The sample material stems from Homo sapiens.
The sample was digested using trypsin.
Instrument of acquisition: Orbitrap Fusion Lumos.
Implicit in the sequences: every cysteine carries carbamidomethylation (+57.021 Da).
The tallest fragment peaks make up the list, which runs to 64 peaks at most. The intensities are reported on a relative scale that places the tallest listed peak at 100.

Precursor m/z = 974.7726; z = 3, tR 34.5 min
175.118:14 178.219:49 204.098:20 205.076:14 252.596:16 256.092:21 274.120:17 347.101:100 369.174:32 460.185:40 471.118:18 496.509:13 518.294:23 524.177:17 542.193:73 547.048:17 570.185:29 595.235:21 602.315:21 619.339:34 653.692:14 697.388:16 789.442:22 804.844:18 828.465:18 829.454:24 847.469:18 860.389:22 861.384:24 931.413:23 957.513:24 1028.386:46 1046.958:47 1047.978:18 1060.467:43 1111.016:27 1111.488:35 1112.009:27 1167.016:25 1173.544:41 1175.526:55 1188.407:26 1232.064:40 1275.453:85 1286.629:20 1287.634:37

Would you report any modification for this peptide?
None to report.

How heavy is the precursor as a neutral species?
Mass (neutral) 2921.296 Da, computed as (m/z − 1.00728) × 3.

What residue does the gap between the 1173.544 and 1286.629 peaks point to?
The match is leucine or isoleucine (L/I): gap 113.085, residue mass 113.084.

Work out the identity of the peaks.
| m/z | ion |
|---|---|
| 175.118 | y1 |
| 347.101 | b3 |
| 460.185 | b4 |
| 595.235 | y4 |
| 860.389 | y6 |
| 931.413 | y7 |
| 1046.958 | y17++ |
| 1060.467 | y8 |
| 1111.016 | y18++ |
| 1167.016 | y19-NH3++ |
| 1173.544 | y9 |
| 1175.526 | y19++ |
| 1232.064 | y20++ |
| 1286.629 | y10 |

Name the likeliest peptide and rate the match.
DACIIEKGEEHCGHLIEAHKECMR
ID confidence: 99%

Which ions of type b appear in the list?
b3 and b4.